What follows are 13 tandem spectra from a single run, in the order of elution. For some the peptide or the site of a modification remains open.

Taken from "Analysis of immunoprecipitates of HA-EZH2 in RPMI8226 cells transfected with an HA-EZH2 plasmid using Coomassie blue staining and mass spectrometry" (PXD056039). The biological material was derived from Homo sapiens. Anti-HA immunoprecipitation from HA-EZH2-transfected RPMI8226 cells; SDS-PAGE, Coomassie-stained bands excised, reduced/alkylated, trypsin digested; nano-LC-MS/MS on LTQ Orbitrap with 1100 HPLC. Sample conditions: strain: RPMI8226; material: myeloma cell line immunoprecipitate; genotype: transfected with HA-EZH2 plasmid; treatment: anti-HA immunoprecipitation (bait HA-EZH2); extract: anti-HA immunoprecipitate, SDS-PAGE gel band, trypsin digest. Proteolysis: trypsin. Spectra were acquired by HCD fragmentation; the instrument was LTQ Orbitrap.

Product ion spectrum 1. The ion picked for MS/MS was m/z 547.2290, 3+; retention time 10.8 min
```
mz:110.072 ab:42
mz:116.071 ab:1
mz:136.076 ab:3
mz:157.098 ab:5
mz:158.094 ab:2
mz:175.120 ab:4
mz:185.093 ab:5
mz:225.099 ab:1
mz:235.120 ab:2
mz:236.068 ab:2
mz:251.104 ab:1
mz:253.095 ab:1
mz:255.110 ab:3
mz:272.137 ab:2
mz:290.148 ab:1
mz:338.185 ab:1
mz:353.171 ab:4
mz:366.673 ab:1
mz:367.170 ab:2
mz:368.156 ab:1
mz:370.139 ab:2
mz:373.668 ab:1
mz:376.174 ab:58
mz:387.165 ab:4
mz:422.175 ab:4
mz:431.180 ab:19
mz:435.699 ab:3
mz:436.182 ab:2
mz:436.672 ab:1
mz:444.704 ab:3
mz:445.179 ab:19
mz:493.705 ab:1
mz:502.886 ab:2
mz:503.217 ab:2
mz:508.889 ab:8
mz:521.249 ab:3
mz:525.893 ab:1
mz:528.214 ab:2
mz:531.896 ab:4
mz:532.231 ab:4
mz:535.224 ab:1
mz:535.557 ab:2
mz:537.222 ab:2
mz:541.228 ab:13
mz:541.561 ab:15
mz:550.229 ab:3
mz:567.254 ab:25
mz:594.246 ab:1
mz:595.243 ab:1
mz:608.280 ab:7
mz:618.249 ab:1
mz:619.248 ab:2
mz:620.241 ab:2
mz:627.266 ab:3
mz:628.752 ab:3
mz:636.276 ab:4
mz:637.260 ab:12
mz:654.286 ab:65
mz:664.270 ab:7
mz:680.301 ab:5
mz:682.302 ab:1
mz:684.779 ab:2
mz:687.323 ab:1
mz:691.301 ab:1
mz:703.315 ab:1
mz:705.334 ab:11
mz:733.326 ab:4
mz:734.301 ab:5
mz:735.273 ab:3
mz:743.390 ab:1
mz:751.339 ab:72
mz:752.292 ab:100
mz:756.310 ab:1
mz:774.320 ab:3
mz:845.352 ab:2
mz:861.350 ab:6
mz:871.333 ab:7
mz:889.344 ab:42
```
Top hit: DRDYSDHPSGGS[+27.9949]YR (confidence 0.90)
Observed mass: 1638.665 Da
Ions assigned:
110.072,Imm-H
136.076,Imm-Y
157.098,int(PS-CO)
158.094,y1-NH3
175.120,y1
185.093,int(PS)
225.099,int(DH-CO)
235.120,int(HP)
251.104,int(YS)
253.095,int(DH)
255.110,b2-NH3
272.137,b2
338.185,y2
367.170,y7-H2O^2
370.139,b3-NH3
376.174,y7^2
387.165,b3
435.699,y8-H2O^2
436.182,y3-NH3
444.704,y8^2
445.179,b7^2
493.705,b8^2
508.889,y13^3
528.214,b9-H2O^2
537.222,b9^2
541.228,precursor-H2O^3
541.561,precursor-NH3^3
550.229,b4
567.254,y5
594.246,b11^2
619.248,b5-H2O
620.241,b5-NH3
627.266,y11^2
636.276,y6-H2O
637.260,b5
654.286,y6
684.779,y12^2
733.326,y7-H2O
751.339,y7
752.292,b6
861.350,a7
871.333,b7-H2O
889.344,b7

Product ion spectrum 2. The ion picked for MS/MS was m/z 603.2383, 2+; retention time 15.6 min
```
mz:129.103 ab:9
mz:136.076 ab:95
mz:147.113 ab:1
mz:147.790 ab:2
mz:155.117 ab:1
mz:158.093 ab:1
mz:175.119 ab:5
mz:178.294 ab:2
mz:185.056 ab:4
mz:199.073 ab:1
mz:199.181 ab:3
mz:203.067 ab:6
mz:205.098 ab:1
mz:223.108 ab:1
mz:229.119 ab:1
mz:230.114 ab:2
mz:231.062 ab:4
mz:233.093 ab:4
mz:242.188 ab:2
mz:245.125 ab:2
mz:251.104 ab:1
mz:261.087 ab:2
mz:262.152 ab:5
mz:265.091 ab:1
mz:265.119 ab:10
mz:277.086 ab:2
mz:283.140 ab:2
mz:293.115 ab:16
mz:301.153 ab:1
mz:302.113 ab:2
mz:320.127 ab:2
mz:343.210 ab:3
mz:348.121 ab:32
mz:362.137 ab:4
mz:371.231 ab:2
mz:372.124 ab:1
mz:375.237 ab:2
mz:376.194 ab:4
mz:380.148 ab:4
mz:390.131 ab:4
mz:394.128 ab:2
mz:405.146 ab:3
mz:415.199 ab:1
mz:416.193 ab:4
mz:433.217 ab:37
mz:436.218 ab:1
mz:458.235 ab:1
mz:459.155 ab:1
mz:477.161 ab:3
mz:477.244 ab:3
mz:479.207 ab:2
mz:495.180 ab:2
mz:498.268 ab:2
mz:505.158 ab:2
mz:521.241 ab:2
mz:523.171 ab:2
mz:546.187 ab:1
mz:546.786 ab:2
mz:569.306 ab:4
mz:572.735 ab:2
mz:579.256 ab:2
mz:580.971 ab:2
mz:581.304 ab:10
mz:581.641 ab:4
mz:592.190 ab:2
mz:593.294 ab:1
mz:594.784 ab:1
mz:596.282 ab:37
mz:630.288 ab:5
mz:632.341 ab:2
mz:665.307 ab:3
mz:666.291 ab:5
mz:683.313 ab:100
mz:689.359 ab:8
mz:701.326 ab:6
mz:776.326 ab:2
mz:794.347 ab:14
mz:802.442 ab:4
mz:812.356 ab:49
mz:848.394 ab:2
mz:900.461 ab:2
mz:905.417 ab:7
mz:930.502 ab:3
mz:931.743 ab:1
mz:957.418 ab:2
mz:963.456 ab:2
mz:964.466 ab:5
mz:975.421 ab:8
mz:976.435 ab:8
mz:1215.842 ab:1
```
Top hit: [+27.9949]-DSYESYGNSR (confidence 0.65); or DS[+27.9949]YESYGNSR (confidence 0.20)
Observed mass: 1204.462 Da
Ions assigned for the first candidate:
136.076,Imm-Y
158.093,y1-NH3
175.119,y1
203.067,a2
223.108,int(SY-CO)
231.062,b2
233.093,int(SY-H2O)
245.125,y2-NH3
251.104,int(SY)
262.152,y2
265.119,int(YE-CO)
293.115,int(YE)
362.137,int(SYE-H2O)
376.194,y3
380.148,int(SYE)
394.128,b3
416.193,y4-NH3
433.217,y4
479.207,y8-H2O^2
505.158,b4-H2O
523.171,b4
579.256,y5-NH3
592.190,b5-H2O
596.282,y5
665.307,y6-H2O
666.291,y6-NH3
683.313,y6
794.347,y7-H2O
812.356,y7
957.418,y8-H2O
975.421,y8

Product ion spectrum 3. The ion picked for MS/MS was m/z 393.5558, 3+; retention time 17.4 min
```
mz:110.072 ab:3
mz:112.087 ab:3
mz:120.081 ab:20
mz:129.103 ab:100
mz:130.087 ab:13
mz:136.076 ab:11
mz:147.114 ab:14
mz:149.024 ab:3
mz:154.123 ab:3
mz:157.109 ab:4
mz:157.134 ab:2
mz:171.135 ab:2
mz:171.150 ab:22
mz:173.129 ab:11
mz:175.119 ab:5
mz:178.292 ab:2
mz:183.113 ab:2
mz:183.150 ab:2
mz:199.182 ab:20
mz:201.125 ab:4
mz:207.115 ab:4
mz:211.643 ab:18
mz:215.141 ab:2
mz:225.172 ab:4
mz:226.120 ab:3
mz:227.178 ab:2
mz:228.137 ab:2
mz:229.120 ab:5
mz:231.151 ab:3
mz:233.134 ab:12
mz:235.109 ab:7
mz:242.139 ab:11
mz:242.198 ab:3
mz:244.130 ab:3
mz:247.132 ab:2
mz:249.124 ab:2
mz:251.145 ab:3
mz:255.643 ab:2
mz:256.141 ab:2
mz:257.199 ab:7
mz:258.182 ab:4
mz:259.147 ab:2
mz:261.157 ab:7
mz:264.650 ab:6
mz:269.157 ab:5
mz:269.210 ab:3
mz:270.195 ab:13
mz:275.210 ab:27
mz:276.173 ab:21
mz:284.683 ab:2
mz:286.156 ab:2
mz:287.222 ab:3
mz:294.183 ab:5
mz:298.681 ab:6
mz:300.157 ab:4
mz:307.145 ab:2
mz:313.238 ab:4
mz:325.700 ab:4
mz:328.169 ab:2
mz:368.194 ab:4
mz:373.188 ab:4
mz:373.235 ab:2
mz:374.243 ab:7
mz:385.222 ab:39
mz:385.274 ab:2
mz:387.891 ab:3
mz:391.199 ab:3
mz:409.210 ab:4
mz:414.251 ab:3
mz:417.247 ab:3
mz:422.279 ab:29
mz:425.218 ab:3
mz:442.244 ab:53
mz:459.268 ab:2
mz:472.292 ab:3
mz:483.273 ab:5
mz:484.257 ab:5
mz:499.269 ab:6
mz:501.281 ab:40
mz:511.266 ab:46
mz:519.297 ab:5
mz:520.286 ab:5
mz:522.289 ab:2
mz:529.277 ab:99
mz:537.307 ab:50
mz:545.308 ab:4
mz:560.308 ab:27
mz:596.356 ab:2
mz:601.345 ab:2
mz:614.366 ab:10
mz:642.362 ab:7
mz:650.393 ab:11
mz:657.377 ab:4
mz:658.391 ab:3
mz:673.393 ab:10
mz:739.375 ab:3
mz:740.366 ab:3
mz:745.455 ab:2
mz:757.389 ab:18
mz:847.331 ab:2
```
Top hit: unassigned
Observed mass: 1177.646 Da

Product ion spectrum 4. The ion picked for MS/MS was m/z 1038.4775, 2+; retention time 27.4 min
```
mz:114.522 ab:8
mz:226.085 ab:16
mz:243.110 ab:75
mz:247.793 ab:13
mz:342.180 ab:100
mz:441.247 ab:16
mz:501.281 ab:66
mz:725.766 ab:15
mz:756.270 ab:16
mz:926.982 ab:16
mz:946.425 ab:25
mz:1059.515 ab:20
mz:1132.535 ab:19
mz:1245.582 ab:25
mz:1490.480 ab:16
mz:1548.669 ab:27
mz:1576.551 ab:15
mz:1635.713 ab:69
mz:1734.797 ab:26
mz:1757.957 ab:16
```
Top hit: NQVVSSTN[+0.9840]GELNTDDPTAGR (confidence 0.85)
Observed mass: 2074.940 Da
Ions assigned:
226.085,b2-NH3
243.110,b2
342.180,b3
441.247,b4
501.281,y5
946.425,y9
1059.515,y10
1245.582,y12
1548.669,y15
1635.713,y16
1734.797,y17

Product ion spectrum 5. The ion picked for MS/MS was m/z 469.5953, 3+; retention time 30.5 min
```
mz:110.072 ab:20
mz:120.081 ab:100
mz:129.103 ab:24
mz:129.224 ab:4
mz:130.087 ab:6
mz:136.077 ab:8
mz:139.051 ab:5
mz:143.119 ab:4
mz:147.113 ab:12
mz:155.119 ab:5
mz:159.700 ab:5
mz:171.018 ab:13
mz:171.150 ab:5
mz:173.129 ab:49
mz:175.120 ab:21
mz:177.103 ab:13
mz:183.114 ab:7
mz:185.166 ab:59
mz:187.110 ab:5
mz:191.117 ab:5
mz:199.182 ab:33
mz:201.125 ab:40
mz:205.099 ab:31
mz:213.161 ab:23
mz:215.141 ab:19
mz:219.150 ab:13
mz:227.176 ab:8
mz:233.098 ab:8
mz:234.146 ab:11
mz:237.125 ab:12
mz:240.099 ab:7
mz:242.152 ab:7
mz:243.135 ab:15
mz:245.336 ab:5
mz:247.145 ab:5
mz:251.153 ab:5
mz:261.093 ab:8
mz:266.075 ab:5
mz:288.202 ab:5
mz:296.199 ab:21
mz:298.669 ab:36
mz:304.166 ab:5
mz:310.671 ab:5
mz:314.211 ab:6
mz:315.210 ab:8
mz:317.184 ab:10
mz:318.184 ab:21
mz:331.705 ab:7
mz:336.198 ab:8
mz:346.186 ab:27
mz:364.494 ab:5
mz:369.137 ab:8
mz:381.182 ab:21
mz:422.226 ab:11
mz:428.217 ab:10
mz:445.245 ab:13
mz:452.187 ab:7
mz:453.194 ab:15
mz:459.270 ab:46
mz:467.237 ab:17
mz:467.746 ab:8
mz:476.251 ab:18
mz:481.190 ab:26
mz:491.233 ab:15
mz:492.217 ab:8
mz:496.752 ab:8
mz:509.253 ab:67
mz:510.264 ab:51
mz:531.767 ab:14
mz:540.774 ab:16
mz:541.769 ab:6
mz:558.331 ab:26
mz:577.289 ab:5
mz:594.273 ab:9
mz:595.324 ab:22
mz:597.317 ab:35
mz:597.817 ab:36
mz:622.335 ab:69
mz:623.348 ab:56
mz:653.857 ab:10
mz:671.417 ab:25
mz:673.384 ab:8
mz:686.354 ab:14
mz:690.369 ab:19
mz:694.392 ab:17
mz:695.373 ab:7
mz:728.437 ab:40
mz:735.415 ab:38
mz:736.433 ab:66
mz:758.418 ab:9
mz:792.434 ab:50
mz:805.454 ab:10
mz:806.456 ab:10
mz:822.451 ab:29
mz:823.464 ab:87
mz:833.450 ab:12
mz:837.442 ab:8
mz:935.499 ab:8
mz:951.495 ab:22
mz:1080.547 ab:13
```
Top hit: VLLEEQVKYER at M+1 (confidence 0.99)
Observed mass: 1405.764 Da (M+1 peak)
Ions assigned:
136.077,Imm-Y
175.120,y1
185.166,a2
213.161,b2
304.166,y2
476.251,y7^2
531.767,y8-H2O^2
540.774,y8^2
595.324,y4
597.317,y9^2
597.817,y9^2 isotope
653.857,y10^2
694.392,y5
822.451,y6
951.495,y7
1080.547,y8

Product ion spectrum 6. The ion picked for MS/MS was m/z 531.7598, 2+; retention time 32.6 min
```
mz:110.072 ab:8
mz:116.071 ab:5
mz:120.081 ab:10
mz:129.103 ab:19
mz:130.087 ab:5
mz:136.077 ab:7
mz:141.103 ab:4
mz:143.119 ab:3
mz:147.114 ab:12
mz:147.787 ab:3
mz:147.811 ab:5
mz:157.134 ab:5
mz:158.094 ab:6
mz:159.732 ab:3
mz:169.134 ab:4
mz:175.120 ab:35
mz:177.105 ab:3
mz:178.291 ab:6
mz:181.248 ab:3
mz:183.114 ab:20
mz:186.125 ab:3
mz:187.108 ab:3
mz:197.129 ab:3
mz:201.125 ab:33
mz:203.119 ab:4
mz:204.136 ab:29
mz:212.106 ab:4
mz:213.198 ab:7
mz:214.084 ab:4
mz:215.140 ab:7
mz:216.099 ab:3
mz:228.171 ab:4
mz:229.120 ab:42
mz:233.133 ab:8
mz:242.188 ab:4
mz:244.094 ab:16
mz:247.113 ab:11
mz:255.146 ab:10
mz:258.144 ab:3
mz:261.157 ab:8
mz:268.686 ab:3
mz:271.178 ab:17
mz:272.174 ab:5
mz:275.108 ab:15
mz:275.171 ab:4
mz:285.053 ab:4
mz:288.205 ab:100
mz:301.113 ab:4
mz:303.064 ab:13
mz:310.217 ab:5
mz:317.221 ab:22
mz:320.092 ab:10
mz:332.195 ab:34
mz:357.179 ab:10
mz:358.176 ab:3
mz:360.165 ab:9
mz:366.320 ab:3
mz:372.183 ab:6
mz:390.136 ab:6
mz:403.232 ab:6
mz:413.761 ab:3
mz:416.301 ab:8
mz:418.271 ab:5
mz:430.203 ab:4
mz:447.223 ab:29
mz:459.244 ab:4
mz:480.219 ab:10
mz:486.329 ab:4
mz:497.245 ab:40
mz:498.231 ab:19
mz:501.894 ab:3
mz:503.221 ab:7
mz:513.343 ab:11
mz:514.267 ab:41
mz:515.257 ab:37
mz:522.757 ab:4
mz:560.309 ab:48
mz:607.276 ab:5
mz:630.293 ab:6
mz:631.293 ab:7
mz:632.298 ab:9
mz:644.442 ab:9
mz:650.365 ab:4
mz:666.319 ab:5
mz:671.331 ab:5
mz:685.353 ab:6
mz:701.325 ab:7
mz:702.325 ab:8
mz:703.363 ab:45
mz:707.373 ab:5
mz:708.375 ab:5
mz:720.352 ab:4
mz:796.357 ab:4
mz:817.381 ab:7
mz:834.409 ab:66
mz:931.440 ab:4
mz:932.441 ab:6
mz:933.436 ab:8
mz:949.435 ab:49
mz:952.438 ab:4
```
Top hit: LDME[+14.0157]IDGQK (confidence 0.90)
Observed mass: 1061.505 Da
Ions assigned:
129.103,y1-H2O
130.087,y1-NH3
147.114,y1
201.125,a2
229.120,b2
258.144,y2-NH3
275.171,y2
332.195,y3
360.165,b3
390.136,int(DME[+14.0157])
447.223,y4
503.221,b4
522.757,precursor-H2O^2
560.309,y5
685.353,y6-H2O
703.363,y6
817.381,y7-NH3
834.409,y7
949.435,y8

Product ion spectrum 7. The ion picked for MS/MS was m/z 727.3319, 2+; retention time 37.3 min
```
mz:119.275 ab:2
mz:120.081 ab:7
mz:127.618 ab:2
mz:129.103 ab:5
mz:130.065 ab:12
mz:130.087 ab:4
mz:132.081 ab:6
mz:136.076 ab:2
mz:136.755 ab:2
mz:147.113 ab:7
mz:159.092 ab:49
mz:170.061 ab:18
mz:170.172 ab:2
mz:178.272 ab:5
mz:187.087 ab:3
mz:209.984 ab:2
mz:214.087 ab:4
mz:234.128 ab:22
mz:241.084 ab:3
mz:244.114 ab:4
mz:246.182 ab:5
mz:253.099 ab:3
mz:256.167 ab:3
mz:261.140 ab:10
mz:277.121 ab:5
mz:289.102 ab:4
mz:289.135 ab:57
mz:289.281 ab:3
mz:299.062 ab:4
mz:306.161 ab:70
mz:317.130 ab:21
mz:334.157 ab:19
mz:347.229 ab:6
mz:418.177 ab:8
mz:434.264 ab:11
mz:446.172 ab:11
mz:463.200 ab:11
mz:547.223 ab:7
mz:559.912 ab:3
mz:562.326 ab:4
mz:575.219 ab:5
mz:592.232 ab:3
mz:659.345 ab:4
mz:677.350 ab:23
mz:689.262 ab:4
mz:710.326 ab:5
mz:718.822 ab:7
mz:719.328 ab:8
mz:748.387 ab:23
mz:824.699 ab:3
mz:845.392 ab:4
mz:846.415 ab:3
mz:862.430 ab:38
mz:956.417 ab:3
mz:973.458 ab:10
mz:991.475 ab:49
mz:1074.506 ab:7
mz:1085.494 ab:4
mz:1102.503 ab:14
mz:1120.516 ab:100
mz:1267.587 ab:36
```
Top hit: WFEENAS[+27.9949]QSTVK (confidence 0.90)
Observed mass: 1452.649 Da
Ions assigned:
120.081,Imm-F
129.103,y1-H2O
130.087,y1-NH3
147.113,y1
159.092,Imm-W
246.182,y2
277.121,int(FE)
306.161,a2
334.157,b2
347.229,y3
434.264,y4
463.200,b3
562.326,y5
659.345,y6-H2O
677.350,y6
689.262,b5-NH3
718.822,precursor-NH3^2
719.328,precursor-NH3^2 isotope
748.387,y7
862.430,y8
973.458,y9-H2O
991.475,y9
1102.503,y10-H2O
1120.516,y10
1267.587,y11

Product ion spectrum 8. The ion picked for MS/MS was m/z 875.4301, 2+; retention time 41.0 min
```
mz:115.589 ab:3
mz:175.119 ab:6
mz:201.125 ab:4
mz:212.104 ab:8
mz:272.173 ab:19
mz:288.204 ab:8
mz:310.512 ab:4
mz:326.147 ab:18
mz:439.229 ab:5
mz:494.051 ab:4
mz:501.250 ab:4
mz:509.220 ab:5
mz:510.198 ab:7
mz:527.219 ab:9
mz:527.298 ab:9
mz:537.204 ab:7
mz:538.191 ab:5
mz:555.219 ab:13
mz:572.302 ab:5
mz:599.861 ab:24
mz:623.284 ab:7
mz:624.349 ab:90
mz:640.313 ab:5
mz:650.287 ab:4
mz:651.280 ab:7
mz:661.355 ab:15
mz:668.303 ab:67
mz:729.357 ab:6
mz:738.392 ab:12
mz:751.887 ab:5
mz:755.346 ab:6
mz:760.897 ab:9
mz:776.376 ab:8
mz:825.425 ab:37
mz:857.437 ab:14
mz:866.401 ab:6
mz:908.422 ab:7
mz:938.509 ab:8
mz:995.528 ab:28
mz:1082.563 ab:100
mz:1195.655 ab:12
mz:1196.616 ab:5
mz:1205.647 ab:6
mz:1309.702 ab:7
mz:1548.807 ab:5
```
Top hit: NS[+27.9949]PNNISGISNPPGTPR (confidence 0.65); or [+27.9949]-NSPNNISGISNPPGTPR (confidence 0.15)
Observed mass: 1748.846 Da
Ions assigned for the first candidate:
175.119,y1
201.125,int(IS)
212.104,int(PN)
272.173,y2
326.147,int(PNN)
439.229,int(PNNI)
527.298,y5
537.204,b5-H2O
538.191,b5-NH3
555.219,b5
624.349,y6
640.313,a6
650.287,b6-H2O
651.280,b6-NH3
668.303,b6
738.392,y7
751.887,y15-H2O^2
760.897,y15^2
825.425,y8
908.422,b9-NH3
938.509,y9
995.528,y10
1082.563,y11
1195.655,y12
1309.702,y13

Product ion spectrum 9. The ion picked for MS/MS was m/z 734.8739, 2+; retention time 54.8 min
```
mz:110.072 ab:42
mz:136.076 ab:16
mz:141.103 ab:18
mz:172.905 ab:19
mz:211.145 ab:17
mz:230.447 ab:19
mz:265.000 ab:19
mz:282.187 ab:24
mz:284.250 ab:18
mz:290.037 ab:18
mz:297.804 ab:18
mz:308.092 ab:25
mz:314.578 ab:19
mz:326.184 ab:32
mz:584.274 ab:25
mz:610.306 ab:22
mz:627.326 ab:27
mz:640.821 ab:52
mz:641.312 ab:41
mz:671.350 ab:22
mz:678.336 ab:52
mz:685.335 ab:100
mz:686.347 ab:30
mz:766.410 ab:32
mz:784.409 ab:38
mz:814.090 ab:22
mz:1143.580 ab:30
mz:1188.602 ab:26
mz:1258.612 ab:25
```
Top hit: IPASQTSVPFDHLG (confidence 0.90)
Observed mass: 1467.733 Da
Ions assigned:
110.072,Imm-H
211.145,b2
326.184,y3
610.306,int(PFDHL)
640.821,b12^2
678.336,y13^2
685.335,y6
766.410,b8-H2O
1143.580,b11
1258.612,y12

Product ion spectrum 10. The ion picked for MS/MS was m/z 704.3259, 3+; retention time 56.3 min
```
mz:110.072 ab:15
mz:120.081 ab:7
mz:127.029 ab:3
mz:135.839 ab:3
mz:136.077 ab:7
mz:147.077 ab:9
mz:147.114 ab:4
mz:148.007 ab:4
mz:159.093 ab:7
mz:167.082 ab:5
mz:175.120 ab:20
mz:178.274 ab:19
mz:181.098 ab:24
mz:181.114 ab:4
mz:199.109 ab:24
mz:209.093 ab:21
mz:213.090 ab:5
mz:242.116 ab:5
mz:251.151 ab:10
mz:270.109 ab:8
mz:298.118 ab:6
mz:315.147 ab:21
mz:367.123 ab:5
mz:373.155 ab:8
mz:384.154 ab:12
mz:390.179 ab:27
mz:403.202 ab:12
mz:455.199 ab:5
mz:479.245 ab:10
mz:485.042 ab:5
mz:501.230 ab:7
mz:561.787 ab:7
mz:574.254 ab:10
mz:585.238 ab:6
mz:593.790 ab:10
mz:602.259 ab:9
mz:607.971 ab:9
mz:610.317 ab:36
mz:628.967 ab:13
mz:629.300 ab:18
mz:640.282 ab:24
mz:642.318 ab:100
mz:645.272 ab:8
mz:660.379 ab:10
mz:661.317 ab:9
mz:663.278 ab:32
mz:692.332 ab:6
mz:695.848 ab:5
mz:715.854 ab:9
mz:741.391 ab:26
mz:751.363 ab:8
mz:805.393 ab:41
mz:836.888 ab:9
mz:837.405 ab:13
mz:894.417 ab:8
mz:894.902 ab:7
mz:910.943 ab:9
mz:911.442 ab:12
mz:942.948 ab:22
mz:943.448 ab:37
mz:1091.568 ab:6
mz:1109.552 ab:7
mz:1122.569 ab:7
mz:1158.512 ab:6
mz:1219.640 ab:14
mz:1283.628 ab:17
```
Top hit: EPPNGN[+0.9840]AFPPFHPGTM[+15.9949]LDR (confidence 0.50); or EPPN[+0.9840]GNAFPPFHPGTM[+15.9949]LDR (confidence 0.30); or EPPNGN[+0.9840]AFPPFHP[+15.9949]GTMLDR (confidence 0.20)
Observed mass: 2109.956 Da
Ions assigned for the first candidate:
110.072,Imm-H
120.081,Imm-F
175.120,y1
199.109,a2
209.093,b2-H2O
384.154,int(PNGN[+0.9840])
403.202,y7^2
479.245,int(PPFH)
593.790,y10^2
602.259,int(PNGN[+0.9840]AF)
610.317,y11-CH4SO^2
628.967,y17^3
629.300,y17^3 isotope
642.318,y11^2
661.317,y18^3
663.278,b7-H2O
715.854,y12^2
741.391,y7-CH4SO
751.363,y13^2
805.393,y7
837.405,y15^2
894.417,y16^2
910.943,y17-CH4SO^2
911.442,y17-CH4SO^2 isotope
942.948,y17^2
943.448,y17^2 isotope
1122.569,y10-CH4SO
1283.628,y11

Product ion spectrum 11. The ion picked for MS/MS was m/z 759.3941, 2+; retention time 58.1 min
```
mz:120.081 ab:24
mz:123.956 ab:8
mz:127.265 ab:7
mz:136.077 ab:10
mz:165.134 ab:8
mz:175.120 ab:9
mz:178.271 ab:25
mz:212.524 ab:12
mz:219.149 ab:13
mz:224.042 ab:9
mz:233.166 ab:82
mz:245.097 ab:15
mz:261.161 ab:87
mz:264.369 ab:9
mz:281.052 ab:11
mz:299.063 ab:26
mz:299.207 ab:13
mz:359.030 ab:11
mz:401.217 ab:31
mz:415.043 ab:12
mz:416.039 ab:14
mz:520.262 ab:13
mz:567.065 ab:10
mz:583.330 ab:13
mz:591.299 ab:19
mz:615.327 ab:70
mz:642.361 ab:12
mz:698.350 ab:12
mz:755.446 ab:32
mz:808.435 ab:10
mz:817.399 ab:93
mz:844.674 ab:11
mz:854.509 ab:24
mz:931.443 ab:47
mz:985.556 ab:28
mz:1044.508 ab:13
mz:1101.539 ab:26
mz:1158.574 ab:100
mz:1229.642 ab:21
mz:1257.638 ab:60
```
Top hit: IFVGGLNPEATE[+14.0157]EK (confidence 0.45); or IFVGGLNPEATEE[+14.0157]K (confidence 0.45)
Observed mass: 1516.774 Da
Ions assigned for the first candidate:
120.081,Imm-F
233.166,a2
261.161,b2
520.262,y4
591.299,y5
817.399,y7
931.443,y8
1101.539,y10
1158.574,y11
1257.638,y12

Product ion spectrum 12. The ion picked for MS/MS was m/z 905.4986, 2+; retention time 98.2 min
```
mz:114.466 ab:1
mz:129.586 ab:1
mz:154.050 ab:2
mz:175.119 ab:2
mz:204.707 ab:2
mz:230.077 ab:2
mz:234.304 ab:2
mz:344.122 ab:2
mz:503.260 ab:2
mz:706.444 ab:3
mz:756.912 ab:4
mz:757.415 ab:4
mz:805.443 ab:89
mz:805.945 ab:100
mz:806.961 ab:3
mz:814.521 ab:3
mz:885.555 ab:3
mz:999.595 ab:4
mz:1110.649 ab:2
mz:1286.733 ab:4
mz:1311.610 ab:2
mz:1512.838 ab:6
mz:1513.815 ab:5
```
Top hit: LSPPEC[+71.0371]LNASLLGGVLR (confidence 0.40)
Observed mass: 1808.983 Da
Ions assigned:
175.119,y1
756.912,y14^2
757.415,y14^2 isotope
805.443,y15^2
805.945,y15^2 isotope
814.521,y8
885.555,y9
999.595,y10
1286.733,y12
1512.838,y14

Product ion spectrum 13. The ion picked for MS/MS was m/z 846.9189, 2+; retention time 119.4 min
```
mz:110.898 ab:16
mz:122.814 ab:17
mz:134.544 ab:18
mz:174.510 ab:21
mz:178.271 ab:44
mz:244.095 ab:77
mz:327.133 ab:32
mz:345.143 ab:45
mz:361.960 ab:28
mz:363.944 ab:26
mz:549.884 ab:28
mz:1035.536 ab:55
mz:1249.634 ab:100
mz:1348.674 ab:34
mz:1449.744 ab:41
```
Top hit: NETVDVEDIVTW[+31.9898]LK (confidence 0.35)
Observed mass: 1691.823 Da
Ions assigned:
244.095,b2
327.133,b3-H2O
345.143,b3
1035.536,y8
1249.634,y10
1348.674,y11
1449.744,y12